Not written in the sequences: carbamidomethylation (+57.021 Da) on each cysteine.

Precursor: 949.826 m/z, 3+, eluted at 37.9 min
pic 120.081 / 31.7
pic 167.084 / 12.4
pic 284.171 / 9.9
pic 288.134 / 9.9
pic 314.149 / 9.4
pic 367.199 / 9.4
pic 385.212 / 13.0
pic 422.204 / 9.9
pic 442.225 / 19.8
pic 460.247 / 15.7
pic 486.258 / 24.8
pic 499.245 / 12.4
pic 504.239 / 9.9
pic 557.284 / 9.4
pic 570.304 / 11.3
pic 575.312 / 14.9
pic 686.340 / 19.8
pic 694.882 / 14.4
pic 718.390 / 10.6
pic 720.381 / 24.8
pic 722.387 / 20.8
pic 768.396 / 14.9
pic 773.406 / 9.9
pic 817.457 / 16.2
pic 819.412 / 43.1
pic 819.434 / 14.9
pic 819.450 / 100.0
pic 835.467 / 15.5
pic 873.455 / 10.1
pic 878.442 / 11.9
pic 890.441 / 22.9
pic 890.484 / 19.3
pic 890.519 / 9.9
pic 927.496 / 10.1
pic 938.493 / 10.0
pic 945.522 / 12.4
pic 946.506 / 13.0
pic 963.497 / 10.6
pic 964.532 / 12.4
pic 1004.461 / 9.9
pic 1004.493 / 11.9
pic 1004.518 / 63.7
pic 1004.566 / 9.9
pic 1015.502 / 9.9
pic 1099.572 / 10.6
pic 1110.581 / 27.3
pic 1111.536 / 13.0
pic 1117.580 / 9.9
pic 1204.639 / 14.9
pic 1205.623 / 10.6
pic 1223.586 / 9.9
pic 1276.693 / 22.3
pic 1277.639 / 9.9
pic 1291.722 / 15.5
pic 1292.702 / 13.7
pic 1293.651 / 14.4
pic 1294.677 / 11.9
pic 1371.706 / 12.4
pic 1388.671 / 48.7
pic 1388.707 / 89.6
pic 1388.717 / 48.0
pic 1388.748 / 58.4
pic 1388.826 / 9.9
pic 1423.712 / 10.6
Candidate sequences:
  VTTTTAFLQFTTFPSSINAPYVEGVR	0.99
Modifications: none | Molecular formula: C131H199N31O40 | Share of listed intensity explained: 44% | Observed mass: 2846.456 Da | Order taken from the database: V1-A6, P14-S15, P20-V22, E23-R26
Assignments: {"imm. F": 120.081, "b3-H2O": 284.171, "b4-H2O": 385.212, "y4-H2O": 442.225, "y4": 460.247, "b5-H2O": 486.258, "PSSIN internal": 499.245, "b6-H2O": 557.284, "b6": 575.312, "y13-NH3++": 686.340, "y13++": 694.882, "b7": 722.387, "y14++": 768.396, "b8-H2O": 817.457, "y7": 819.434, "b8": 835.467, "y8-NH3": 873.455, "y8": 890.484, "b9-H2O": 945.522, "b9-NH3": 946.506, "b9": 963.497, "y9": 1004.518, "y10-H2O": 1099.572, "b10": 1110.581, "y10": 1117.580, "y11": 1204.639, "y11 iso1": 1205.623, "b12-H2O": 1294.677, "y13-NH3": 1371.706, "y13": 1388.717}

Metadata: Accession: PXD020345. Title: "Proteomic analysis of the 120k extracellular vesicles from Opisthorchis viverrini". The specimen is from Opisthorchis viverrini. Recorded for this sample: material: 120k extracellular vesicles from adult worm excretory/secretory products; medium: RPMI 1640 with 1% glucose; extract: intravesicular cargo proteins (sonication release); fraction: gel slice 3. Protein cleavage by trypsin. MS instrument: TripleTOF 6600.